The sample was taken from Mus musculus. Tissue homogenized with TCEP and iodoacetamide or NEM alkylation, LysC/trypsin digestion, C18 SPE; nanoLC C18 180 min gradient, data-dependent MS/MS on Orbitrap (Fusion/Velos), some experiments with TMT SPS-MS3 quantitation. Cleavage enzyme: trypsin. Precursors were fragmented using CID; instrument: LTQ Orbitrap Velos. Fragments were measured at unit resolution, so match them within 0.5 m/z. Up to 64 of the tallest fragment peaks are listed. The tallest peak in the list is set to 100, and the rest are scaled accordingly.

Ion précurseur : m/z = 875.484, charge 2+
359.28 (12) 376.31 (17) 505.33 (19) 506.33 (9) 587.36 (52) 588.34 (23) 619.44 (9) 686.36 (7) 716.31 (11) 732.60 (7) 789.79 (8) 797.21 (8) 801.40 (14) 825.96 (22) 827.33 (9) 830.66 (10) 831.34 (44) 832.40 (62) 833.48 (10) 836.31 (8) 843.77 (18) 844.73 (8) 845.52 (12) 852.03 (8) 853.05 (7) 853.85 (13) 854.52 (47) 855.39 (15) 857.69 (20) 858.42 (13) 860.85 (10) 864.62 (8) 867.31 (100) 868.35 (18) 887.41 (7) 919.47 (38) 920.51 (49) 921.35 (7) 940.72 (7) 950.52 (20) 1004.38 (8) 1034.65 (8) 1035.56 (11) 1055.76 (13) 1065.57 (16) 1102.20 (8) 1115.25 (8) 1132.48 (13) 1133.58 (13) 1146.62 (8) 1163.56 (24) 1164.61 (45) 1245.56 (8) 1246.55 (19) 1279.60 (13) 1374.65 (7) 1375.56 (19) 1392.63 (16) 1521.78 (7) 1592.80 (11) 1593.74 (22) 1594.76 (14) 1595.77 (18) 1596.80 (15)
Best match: (tmt)-ELDEDSTLIEK(tmt) (prob. 99%)
PTMs: a TMT 6/10/11-plex tag on the N-terminus and a TMT 6/10/11-plex tag on K11 | Formula: C70[13C]8H130N14[15N]2O28 | Calculated monoisotopic mass: 1748.9450 Da | Cleavages seen: 7 of 10 | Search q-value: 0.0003 | Source protein: Sterile alpha motif domain-containing protein 9-like (Samd9l, Q69Z37) | Location: 1417-1427 | Taxon: Mus musculus
Assigned peaks:
376.31  y1
505.33  y2
832.40  y5
919.47  y6
1034.65  y7
1163.56  y8
587.36  b3
716.31  b4
831.34  b5
1132.48  b8
1245.56  b9
1146.62  y8-NH3
359.28  b1 or y1-NH3
867.31  prec-NH3(2+)
588.34  b3 iso1
833.48  y5 iso1